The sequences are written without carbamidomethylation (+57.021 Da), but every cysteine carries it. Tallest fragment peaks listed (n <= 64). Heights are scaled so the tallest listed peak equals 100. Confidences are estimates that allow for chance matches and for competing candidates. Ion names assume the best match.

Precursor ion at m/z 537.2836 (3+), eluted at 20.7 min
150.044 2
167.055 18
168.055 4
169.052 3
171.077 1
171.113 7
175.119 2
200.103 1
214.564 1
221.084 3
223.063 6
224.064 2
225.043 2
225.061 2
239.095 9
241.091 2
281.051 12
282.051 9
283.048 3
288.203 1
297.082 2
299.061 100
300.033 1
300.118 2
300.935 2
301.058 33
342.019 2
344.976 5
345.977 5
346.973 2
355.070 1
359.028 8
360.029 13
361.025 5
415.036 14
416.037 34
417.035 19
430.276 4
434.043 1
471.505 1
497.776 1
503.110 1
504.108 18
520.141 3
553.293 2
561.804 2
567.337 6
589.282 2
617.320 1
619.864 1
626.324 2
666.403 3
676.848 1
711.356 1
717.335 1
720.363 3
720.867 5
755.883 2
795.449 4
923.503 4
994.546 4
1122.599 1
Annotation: 175.119 y1 +R | 288.203 y2 +I | 430.276 y4 +AA | 567.337 y5 +H | 666.403 y6 +V | 795.449 y7 +E | 923.503 y8 +Q | 994.546 y9 +A | 497.776 y9 2+ | 1122.599 y10 +Q | 561.804 y10 2+ | 626.324 y11 2+ +E | 676.848 y12 2+ +T | 720.363 y13 2+ +S | 755.883 y14 2+ +A | 171.113 b2 +VA | 553.293 y10-NH3 2+ | 617.320 y11-H2O 2+ | 711.356 y13-H2O 2+ | 720.867 y13 2+ 13C
Interpretation: VASTEQAQEVHAAIR (prob. 0.90)
Molecular formula: C67H112N22O24
Intensity explained: 14%
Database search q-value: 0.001
Stretches of unproven order: none

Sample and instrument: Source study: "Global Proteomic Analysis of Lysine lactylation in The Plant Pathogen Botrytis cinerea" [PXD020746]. Recorded for this sample: organism: Botrytis cinerea; strain: B05.10; material: mycelium; genotype: wild type; medium: YEPD; extract: anti-lactyllysine enriched tryptic peptides. The proteins were cleaved with trypsin. The mass spectrometer used was Q Exactive HF, with HCD as the fragmentation method.